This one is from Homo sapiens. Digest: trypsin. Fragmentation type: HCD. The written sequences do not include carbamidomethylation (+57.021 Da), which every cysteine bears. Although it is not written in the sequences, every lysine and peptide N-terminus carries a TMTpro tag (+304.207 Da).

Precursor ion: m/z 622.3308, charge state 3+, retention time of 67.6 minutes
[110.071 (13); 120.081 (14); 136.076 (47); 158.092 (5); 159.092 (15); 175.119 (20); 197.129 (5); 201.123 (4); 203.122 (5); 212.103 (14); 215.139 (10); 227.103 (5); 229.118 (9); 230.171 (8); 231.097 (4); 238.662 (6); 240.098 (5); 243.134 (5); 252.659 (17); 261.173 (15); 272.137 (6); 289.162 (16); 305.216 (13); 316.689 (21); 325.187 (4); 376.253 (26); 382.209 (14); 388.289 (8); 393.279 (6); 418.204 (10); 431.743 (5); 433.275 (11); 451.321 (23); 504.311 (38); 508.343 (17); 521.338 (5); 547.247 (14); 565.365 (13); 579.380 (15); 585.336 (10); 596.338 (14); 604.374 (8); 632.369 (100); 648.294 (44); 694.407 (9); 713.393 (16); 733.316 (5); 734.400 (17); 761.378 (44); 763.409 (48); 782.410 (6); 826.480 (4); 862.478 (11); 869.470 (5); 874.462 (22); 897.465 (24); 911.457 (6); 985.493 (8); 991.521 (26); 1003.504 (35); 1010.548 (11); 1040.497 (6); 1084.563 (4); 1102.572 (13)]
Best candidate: AQQMVEILTEENR (prob. 99%)
Mods: only the fixed ones
Chemical formula: C72[13C]7H134N20[15N]2O27S
Monoisotopic mass: 1863.9685 Da
Error: +1.1 ppm
Species: Homo sapiens
Measured neutral mass: 1863.971 Da
Stretches of unproven order: none
Annotation:
632.369: b3
763.409: b4
648.294: y5
761.378: y6
504.311: b2
1003.504: y8
376.253: b1
991.521: b6
874.462: y7
175.119: y1
289.162: y2
547.247: y4
1102.572: y9
305.216: intact tag
862.478: b5
418.204: y3
215.139: int. LT
229.118: int. VE
604.374: a3
985.493: y8-H2O
272.137: y2-NH3
158.092: y1-NH3
197.129: int. LT-H2O
243.134: int. EI
201.123: int. VE-CO
1084.563: y9-H2O
231.097: int. TE